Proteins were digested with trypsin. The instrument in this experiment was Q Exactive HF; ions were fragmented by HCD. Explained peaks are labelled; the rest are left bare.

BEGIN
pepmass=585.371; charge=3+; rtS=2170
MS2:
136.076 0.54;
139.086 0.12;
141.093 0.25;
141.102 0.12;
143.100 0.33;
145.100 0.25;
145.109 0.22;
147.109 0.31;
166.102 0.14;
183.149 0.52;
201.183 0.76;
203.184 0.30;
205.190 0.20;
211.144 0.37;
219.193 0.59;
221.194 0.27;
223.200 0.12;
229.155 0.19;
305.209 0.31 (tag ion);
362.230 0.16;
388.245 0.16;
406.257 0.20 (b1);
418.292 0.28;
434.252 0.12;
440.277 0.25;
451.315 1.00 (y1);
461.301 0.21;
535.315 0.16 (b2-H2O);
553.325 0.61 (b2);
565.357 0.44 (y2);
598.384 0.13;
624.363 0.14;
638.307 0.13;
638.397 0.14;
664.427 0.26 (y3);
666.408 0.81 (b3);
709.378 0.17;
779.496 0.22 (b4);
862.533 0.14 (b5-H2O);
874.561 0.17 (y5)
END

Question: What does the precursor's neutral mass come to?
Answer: That works out to 1753.091 Da: (m/z − 1.00728) × 3.

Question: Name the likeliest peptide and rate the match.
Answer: [iTRAQ8plex]-TFLITPLVNK[iTRAQ8plex]
Chance of being right: 0.99

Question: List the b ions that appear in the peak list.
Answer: b1, b2, b3 and b4.

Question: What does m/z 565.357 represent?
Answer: At m/z 565.357 the ion is y2, which denotes the last 2 residues (NK), charge 1+.

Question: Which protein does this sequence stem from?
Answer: Proton extrusion protein PxcA (pxcA, B0JI44), residues 244 to 253.